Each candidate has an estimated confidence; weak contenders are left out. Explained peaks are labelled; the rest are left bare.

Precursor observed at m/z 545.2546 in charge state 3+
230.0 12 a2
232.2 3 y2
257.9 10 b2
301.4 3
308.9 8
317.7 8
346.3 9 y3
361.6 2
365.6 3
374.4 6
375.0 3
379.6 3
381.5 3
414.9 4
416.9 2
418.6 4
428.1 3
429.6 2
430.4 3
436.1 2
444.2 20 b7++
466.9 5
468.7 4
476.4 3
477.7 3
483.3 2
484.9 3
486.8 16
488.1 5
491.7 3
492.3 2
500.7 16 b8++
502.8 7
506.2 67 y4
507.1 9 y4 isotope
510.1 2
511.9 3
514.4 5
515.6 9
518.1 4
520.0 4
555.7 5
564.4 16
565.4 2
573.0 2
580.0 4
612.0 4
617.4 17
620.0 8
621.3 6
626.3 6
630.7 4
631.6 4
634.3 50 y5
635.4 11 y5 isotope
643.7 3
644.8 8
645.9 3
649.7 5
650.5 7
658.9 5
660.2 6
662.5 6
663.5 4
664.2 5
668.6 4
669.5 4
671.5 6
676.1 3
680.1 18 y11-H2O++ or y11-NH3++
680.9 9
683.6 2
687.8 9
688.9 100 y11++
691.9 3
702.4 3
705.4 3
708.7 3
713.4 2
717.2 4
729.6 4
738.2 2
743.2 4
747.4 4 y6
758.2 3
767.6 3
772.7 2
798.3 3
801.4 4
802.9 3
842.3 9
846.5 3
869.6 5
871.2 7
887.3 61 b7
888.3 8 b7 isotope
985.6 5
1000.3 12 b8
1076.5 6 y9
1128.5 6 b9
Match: [Carbamidomethyl]-TVYHAEEIQC[Carbamidomethyl]NGR
Assignment confidence: favoured
Lower-ranked matches: TVYH[Carbamidomethyl]AEEIQC[Carbamidomethyl]NGR (outside chance)

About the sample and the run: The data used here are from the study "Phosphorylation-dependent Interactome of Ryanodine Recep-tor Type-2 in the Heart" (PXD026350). Sample from Mus musculus. Proteins were proteolysed with trypsin. Which instrument and fragmentation? LTQ Orbitrap Discovery and CID. Fragment masses are of low resolution, good to about 0.5 m/z.